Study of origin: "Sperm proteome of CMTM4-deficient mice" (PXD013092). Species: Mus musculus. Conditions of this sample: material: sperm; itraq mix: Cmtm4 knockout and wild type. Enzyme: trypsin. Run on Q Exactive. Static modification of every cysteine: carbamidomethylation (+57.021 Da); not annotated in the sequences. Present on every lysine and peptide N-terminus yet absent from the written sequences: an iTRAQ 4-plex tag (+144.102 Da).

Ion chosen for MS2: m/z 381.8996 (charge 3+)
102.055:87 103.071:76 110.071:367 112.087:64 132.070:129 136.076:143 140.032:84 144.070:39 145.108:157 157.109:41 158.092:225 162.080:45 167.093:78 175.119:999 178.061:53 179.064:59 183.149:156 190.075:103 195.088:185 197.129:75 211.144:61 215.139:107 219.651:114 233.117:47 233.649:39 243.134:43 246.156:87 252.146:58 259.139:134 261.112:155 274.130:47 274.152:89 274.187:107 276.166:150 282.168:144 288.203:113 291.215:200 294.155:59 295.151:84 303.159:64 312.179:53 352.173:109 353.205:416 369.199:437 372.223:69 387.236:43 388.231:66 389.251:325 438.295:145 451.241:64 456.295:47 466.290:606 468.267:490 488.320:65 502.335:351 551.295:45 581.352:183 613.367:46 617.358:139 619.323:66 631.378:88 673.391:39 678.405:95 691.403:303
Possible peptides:
1. HALPLVGHR, probability 0.99
Modified residues: only the fixed ones
Molecular formula: C49[13C]3H86N17[15N]O11
Mass error: -2.2 ppm
Intensity explained: 56%
Protein's organism: Mus musculus
Peaks accounted for:
175.119	y1
312.179	y2
369.199	y3
468.267	y4
581.352	y5
678.405	y6
282.168	b1
353.205	b2
466.290	b3
233.649	b3²⁺
157.109	y1-H2O
158.092	y1-NH3
295.151	y2-NH3
352.173	y3-NH3
451.241	y4-NH3
438.295	a3
167.093	int GH-CO
183.149	int LP-CO
195.088	int GH
211.144	int LP
294.155	int VGH
110.071	immonium H
112.087	immonium R-NH3
145.108	tag ion